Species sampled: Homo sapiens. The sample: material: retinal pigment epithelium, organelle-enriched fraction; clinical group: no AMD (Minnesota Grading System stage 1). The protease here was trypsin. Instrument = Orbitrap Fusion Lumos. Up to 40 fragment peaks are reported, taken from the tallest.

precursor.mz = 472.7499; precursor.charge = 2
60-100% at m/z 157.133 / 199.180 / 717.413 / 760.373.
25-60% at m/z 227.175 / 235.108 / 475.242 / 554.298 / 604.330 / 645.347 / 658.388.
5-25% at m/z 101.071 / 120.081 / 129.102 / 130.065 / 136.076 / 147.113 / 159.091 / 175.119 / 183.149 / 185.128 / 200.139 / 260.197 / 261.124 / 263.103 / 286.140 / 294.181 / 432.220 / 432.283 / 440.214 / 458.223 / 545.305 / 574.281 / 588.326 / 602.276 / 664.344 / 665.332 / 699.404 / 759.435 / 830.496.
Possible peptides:
1) ALDGLWNR, high, 99%
PTMs: none | Chemical formula: C42H65N13O12 | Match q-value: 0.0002 | From protein: GDH/6PGL endoplasmic bifunctional protein (H6PD, O95479) | Residues: 224-231 | Stretches of unproven order: A1-L2, W6-N7
Annotation: 157.13 [a2]; 159.09 [imm W]; 175.12 [y1]; 185.13 [b2]; 286.14 [internal-LDG]; 475.24 [y3]; 588.33 [y4]; 645.35 [y5]; 760.37 [y6]